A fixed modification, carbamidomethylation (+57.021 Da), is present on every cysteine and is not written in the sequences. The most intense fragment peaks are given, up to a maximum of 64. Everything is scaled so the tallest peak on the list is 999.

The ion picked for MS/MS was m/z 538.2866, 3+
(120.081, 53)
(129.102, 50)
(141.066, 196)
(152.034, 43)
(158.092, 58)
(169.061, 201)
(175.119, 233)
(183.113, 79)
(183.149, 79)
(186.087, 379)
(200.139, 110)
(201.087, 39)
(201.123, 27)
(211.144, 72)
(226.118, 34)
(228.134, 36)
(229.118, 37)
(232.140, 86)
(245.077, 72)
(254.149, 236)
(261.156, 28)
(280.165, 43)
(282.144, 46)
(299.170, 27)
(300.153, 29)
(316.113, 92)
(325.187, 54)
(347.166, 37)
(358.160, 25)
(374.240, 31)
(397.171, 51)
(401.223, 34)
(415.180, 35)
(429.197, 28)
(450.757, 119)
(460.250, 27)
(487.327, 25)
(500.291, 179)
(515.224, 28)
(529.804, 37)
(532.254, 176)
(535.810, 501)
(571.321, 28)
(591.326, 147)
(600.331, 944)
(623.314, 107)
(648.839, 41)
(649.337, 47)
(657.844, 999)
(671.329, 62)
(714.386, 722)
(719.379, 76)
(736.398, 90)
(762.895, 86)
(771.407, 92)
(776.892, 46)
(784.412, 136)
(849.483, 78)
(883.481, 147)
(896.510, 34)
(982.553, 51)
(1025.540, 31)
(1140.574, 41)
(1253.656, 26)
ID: ANLDEAVVLRPMER
Estimated confidence: 0.99
Mods: none | Molecular formula: C68H117N21O22S | Theoretical neutral mass: 1611.8403 Da | Mass error: -1.4 ppm | Matched intensity: 77% | Bond coverage: 10 of 13 | Organism: Segatella baroniae | Observed mass: 1611.838 Da
Peaks accounted for:
| m/z | ion |
|---|---|
| 158.092 | a2+ |
| 169.061 | b2-NH3+ |
| 175.119 | y1+ |
| 186.087 | b2+ |
| 200.139 | NL-CO internal |
| 201.087 | EA internal |
| 201.123 | LD-CO internal |
| 228.134 | NL internal |
| 229.118 | LD internal |
| 245.077 | DE internal |
| 282.144 | b3-NH3+ |
| 299.170 | b3+ |
| 300.153 | EAV internal |
| 316.113 | DEA internal |
| 358.160 | LDE internal |
| 397.171 | b4-NH3+ |
| 401.223 | y6++ |
| 415.180 | DEAV internal |
| 429.197 | LDEA internal |
| 450.757 | y7++ |
| 500.291 | y8++ |
| 515.224 | y4-NH3+ |
| 532.254 | y4+ |
| 535.810 | y9++ |
| 591.326 | y10-H2O++ |
| 600.331 | y10++ |
| 648.839 | y11-H2O++ |
| 649.337 | y11-NH3++ |
| 657.844 | y11++ |
| 671.329 | y5-NH3+ |
| 714.386 | y12++ |
| 762.895 | y13-NH3++ |
| 771.407 | y13++ |
| 784.412 | y6-NH3+ |
| 883.481 | y7-NH3+ |
| 982.553 | y8-NH3+ |

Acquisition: The sample originates from Segatella baroniae B14. Recorded for this sample: strain: B14; material: cells; medium: M2-B. The proteins had been digested by trypsin. The spectra come from Q Exactive HF, and fragmentation was by HCD.